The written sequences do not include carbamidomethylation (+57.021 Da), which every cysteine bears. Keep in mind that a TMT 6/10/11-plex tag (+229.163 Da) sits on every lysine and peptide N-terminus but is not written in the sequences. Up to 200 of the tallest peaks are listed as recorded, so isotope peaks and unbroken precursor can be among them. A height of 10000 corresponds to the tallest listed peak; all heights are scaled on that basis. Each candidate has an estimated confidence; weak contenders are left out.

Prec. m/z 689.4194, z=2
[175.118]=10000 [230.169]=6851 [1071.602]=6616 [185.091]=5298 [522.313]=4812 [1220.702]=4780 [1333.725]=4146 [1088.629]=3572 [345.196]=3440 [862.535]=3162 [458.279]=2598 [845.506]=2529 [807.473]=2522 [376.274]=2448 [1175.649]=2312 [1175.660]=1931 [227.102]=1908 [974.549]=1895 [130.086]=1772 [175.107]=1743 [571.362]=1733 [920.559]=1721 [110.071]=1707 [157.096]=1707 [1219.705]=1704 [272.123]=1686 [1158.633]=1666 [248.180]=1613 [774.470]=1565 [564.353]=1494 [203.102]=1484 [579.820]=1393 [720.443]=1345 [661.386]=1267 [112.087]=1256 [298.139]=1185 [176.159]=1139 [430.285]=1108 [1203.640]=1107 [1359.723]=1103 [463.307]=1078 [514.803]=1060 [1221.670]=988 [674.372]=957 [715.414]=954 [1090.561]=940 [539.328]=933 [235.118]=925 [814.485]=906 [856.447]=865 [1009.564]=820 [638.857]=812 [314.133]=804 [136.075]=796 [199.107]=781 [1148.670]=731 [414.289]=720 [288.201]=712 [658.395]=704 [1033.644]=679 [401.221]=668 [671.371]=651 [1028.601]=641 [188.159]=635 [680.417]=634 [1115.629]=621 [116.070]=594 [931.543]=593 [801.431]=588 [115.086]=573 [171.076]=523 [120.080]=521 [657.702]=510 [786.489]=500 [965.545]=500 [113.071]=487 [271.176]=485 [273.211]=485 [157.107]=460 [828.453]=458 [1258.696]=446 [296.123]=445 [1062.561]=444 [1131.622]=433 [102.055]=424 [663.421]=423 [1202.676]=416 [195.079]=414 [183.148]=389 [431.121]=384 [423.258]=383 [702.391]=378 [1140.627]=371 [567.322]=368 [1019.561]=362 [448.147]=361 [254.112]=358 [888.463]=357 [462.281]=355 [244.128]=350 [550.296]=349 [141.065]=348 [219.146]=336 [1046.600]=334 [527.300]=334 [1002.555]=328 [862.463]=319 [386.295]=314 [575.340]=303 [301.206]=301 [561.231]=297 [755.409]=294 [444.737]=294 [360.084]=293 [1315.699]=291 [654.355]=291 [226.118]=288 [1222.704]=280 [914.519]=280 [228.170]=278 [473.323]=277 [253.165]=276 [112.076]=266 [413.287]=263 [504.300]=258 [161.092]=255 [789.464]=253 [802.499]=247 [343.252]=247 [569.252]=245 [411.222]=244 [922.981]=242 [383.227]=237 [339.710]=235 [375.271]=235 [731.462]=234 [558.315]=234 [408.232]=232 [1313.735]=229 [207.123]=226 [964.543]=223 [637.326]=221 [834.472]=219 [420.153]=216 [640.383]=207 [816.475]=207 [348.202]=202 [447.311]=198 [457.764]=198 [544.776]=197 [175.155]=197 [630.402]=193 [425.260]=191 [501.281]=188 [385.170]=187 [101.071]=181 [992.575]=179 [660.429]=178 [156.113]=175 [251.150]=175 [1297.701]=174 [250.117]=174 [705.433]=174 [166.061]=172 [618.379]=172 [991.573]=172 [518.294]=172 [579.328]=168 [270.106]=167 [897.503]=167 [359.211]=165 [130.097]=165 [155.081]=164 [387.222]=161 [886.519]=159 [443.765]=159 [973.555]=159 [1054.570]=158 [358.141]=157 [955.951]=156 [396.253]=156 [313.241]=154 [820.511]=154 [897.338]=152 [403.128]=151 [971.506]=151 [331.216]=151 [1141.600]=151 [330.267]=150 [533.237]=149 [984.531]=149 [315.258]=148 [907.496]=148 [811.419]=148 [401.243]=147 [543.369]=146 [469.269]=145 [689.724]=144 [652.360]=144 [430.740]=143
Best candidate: DILSGVTSK
Confidence: secure
Other possibilities: none found
Modifications: only the fixed ones; Elemental formula: C55[13C]8H110N12[15N]2O19; Calculated monoisotopic mass: 1376.8281 Da; Protein: Diacylglycerol kinase (NEMVEDRAFT_v1g106616, A7S6N0); Protein positions: 100-108; Protein's organism: Nematostella vectensis
Marked peaks:
230.169 → whole tag
345.196 → b1
376.274 → y1
430.285 → a2
458.279 → b2
463.307 → y2
543.369 → a3
564.353 → y3
571.362 → b3
630.402 → a4
640.383 → b4-H2O
658.395 → b4
663.421 → y4
680.417 → precursor-H2O(2+)
715.414 → b5
720.443 → y5
786.489 → a6
789.464 → y6-H2O
807.473 → y6
814.485 → b6
920.559 → y7
1002.555 → b8
1033.644 → y8

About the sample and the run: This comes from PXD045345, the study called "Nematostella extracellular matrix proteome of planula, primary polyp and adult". Sample species: Nematostella vectensis. Digestion enzyme: trypsin. Measurements were performed with Q Exactive as the instrument.